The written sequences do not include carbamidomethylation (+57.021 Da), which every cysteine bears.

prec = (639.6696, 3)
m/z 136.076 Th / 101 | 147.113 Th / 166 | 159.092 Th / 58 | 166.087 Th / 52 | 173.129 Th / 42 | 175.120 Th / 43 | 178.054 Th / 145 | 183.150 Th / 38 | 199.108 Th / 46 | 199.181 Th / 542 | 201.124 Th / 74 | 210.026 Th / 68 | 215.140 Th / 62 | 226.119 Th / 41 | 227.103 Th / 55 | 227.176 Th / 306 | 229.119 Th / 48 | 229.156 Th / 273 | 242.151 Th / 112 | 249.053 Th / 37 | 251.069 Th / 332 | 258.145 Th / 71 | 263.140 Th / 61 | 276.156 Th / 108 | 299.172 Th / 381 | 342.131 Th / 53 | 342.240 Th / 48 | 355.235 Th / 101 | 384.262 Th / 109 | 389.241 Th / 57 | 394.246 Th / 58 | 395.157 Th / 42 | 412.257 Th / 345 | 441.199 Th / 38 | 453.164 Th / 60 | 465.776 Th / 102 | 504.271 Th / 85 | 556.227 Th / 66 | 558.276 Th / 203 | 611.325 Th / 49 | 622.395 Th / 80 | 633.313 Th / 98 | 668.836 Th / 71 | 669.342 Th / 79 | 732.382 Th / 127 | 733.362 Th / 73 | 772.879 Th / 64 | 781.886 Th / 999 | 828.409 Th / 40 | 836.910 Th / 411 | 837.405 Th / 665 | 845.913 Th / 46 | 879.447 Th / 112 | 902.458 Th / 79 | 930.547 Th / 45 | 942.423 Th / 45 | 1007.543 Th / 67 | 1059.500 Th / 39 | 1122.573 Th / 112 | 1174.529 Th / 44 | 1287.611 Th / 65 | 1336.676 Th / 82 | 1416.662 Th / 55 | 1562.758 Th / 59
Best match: ILQPEDVDKFVEDIEK
Chance of being right: 99%
Chemical formula: C86H137N19O30
Calculated mass: 1915.9779 Da
Precursor mass error: +4.7 ppm
Termini: one end was not made by the enzyme
Stretches of unproven order: none
Fragment assignments: 147.113: y1 +K | 276.156: y2 +E | 389.241: y3 +I | 504.271: y4 +D | 633.313: y5 +E | 732.382: y6 +V | 879.447: y7 +F | 1007.543: y8 +K | 1122.573: y9 +D | 611.325: y10++ +V | 1336.676: y11 +D | 668.836: y11++ | 733.362: y12++ +E | 1562.758: y13 +P | 781.886: y13++ | 845.913: y14++ +Q | 902.458: y15++ +L | 227.176: b2 +IL | 355.235: b3 +Q | 258.145: y2-H2O | 772.879: y13-H2O++ | 836.910: y14-H2O++ | 837.405: y14-NH3++ | 199.181: a2 | 199.108: internal-PE-CO | 201.124: internal-VE-CO | 226.119: internal-QP | 227.103: internal-PE | 229.119: internal-VE | 242.151: internal-LQ | 342.131: internal-PED | 441.199: internal-PEDV | 556.227: internal-PEDVD | 669.342: y11++ M+1

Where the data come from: The protease used was trypsin. Instrument: Q Exactive, HCD.